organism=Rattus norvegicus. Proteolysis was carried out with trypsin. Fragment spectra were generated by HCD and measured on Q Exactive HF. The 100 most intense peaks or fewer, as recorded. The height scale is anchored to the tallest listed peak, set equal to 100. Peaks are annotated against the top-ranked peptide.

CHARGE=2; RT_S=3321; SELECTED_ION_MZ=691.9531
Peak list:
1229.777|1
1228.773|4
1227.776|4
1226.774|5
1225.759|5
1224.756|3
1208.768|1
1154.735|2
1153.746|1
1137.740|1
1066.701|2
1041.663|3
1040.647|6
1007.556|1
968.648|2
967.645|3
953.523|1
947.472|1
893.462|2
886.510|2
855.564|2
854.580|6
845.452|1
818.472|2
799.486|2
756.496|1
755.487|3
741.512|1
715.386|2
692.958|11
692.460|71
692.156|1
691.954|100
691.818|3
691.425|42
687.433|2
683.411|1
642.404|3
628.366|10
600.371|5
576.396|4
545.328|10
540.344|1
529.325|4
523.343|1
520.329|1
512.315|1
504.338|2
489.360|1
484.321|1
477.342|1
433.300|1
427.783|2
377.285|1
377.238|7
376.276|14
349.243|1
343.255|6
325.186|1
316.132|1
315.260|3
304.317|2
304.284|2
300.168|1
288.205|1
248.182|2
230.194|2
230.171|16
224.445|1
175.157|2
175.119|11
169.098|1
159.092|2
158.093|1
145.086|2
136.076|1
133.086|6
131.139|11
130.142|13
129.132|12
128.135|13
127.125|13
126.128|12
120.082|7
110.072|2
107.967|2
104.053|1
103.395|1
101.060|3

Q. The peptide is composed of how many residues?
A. Number of residues: 11.

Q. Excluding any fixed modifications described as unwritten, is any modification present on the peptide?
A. Yes, this peptide has a TMT 6/10/11-plex tag on the N-terminus.

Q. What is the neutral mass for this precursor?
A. Subtract 1.00728 from the m/z and multiply the result by 2: 1381.892 Da.

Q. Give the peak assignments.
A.
mz,ion
175.119,y1 +R
741.512,y7
854.580,y8 +I
1040.647,y10 +GE
343.255,b1 +(tmt)-I
529.325,b3 +GE
642.404,b4 +I
755.487,b5 +L
967.645,b7 +VL
1066.701,b8 +V
1137.740,b9 +A
1208.768,b10 +A
158.093,y1-17
300.168,y3-17
512.315,y5-17
315.260,a1
691.954,prec^2
230.171,intact tag
126.128,reporter
127.125,reporter
128.135,reporter
129.132,reporter
130.142,reporter
131.139,reporter
692.460,prec^2 M+1
692.958,prec^2 M+2
756.496,b5 M+1
968.648,b7 M+1

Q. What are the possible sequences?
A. (tmt)-IGEILVLVAAR 0.99

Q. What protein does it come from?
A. Pre-mRNA-processing factor 6 (Prpf6, A1A5S1), residues 926 to 936; it is shared, with other genes numbering 1.